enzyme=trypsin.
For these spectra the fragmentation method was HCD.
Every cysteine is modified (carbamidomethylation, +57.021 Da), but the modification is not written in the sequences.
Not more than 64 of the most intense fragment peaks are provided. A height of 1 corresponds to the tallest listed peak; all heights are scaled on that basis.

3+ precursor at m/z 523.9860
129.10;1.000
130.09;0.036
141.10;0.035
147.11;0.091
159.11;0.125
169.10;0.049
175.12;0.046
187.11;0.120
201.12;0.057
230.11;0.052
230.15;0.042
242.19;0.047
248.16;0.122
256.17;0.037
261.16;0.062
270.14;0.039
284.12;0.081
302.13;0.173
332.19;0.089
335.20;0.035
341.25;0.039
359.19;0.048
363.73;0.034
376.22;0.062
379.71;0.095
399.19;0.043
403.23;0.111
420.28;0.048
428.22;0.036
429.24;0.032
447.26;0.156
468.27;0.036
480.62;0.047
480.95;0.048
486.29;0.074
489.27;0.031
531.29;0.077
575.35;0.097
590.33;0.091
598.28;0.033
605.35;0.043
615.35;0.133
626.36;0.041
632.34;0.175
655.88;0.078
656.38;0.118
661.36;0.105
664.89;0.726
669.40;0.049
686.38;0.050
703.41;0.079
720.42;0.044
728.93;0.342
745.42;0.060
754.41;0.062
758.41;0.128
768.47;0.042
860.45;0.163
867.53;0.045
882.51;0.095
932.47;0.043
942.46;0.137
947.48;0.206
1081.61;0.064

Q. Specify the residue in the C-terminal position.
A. It is lysine (K).

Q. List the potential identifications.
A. IKVGRDVVQKAQTK (0.99)

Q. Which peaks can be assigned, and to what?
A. 129.10 [y1-H2O], 130.09 [y1-NH3], 147.11 [y1], 230.15 [y2-H2O], 242.19 [b2], 248.16 [y2], 335.20 [b6^2+], 341.25 [b3], 359.19 [y3-NH3], 376.22 [y3], 428.22 [internal VGRD], 429.24 [y4-H2O], 447.26 [y4], 486.29 [y13^3+], 575.35 [y5], 615.35 [y11^2+], 655.88 [y12-H2O^2+], 656.38 [y12-NH3^2+], 664.89 [y12^2+], 669.40 [b6], 686.38 [y6-NH3], 703.41 [y6], 720.42 [y13-NH3^2+], 728.93 [y13^2+], 768.47 [b7], 867.53 [b8]